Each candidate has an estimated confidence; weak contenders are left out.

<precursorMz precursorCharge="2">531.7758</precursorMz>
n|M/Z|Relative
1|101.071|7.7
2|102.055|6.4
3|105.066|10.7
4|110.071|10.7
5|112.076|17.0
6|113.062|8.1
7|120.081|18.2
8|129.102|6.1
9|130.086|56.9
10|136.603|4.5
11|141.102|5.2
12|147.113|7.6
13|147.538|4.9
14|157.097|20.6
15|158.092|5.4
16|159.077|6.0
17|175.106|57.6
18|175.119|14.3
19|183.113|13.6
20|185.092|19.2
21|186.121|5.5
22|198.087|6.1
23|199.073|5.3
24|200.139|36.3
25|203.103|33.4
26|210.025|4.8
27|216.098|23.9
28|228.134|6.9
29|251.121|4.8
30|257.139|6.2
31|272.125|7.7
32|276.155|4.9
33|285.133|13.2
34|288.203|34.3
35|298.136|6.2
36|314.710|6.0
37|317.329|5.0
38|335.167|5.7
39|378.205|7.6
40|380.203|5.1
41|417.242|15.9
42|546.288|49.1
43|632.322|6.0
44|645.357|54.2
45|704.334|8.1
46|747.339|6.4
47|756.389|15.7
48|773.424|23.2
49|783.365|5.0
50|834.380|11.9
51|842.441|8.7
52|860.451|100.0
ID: TTSQVEELR, secure, 99%
Explained intensity: 64%; Cleavages seen: 7 of 8; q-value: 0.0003; Source protein: L-threonate dehydrogenase (LOC112275917, A0A2K1IJ05); Residues: 952-960; Species: Physcomitrium patens
Marked peaks: 101.071 (immonium Q) | 102.055 (immonium E) | 158.092 (y1-NH3) | 175.106 (a2) | 175.119 (y1) | 185.092 (b2-H2O) | 198.087 (int SQ-H2O) | 200.139 (int QV-CO) | 203.103 (b2) | 216.098 (int SQ) | 228.134 (int QV) | 272.125 (b3-H2O) | 288.203 (y2) | 378.205 (y6-H2O^2) | 417.242 (y3) | 546.288 (y4) | 645.357 (y5) | 756.389 (y6-NH3) | 773.424 (y6) | 842.441 (y7-H2O) | 860.451 (y7)

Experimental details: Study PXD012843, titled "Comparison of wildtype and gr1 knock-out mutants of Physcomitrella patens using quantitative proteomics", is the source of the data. Sample from Physcomitrium patens. Sample conditions: material: protonema; treatment: high light; time: 1 h; mixed genotypes: wild type background (plastid roGFP2 sensor line) and gr1 knockout. The peptides result from digestion with trypsin. Data were collected with HCD fragmentation on Q Exactive.